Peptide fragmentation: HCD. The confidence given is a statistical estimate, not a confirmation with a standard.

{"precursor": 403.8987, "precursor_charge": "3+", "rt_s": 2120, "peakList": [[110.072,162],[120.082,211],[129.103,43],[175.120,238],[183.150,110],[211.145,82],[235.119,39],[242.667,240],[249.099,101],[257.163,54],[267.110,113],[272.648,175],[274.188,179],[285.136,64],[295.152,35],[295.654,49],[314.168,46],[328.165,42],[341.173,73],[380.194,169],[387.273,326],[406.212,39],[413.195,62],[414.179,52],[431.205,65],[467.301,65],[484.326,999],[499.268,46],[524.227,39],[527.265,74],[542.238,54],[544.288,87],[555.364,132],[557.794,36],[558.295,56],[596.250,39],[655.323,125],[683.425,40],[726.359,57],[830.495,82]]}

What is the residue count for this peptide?
Residues: 10.

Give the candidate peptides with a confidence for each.
LEHFQAPLVR, probability 99%

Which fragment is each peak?
175.120 is y1; 274.188 is y2; 387.273 is y3; 484.326 is y4; 242.667 is y4^2; 555.364 is y5; 683.425 is y6; 830.495 is y7; 380.194 is b3; 527.265 is b4; 655.323 is b5; 328.165 is b5^2; 726.359 is b6; 257.163 is y2-17; 467.301 is y4-17; 499.268 is a4; 183.150 is internal PL-28; 211.145 is internal PL; 249.099 is internal EH-18; 267.110 is internal EH; 285.136 is internal HF; 413.195 is internal HFQ; 414.179 is internal EHF; 542.238 is internal EHFQ; 110.072 is immonium H; 120.082 is immonium F

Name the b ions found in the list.
b3, b4, b5 and b6.

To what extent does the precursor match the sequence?
Calculated m/z: 403.8961; error: +6.3 ppm.